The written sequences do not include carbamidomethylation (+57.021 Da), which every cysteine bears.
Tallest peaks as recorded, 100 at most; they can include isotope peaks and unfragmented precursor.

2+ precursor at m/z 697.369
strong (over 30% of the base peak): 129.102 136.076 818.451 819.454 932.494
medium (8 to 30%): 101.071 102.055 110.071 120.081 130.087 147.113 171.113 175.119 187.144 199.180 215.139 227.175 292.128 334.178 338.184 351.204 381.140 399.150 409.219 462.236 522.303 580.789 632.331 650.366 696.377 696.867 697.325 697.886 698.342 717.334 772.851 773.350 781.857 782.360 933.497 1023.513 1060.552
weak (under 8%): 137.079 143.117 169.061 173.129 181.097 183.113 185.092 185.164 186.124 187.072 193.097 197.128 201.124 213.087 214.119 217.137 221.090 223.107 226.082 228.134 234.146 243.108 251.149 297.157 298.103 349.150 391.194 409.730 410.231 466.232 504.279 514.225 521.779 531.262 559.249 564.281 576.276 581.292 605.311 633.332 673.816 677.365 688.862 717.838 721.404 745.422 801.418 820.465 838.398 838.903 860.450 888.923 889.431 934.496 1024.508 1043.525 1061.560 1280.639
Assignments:
ion	m/z
y1 +R	175.119
y2 +Y	338.184
y3 +A	409.219
y4 +I	522.303
y5 +Q	650.366
y6 +A	721.404
y7 +P	818.451
y7²⁺	409.730
y8 +N	932.494
y9 +Q	1060.552
y11 +GY	1280.639
b2 +LG	171.113
b3 +Y	334.178
b4 +Q	462.236
b5 +N	576.276
y7-NH3	801.418
y9-NH3	1043.525
b5-NH3	559.249
a2	143.117
int. GY-CO	193.097
int. GY	221.090
int. QN	243.108
int. YQ	292.128
int. PAQ	297.157
int. GYQ	349.150
imm(Q)	101.071
imm(Y)	136.076
imm(Y) M+1	137.079
y7 M+1	819.454
y7 M+2	820.465
y8 M+1	933.497
y8 M+2	934.496
y9 M+1	1061.560
ID: LGYQNPAQIAYR (0.90)
Chemical formula: C63H96N18O18; Calculated monoisotopic mass: 1392.7150 Da
Probably mixed in: EGETIESGEHYDIQITDR, 3+, precursor 697.99. Ions: b2 187.072, y3 391.194, y4 504.279, y6 745.422, y7 860.450, y8 1023.513

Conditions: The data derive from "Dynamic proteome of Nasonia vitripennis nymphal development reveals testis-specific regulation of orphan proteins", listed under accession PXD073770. Species: Nasonia vitripennis. Peptides were produced with trypsin as the protease. Data acquired on Q Exactive HF.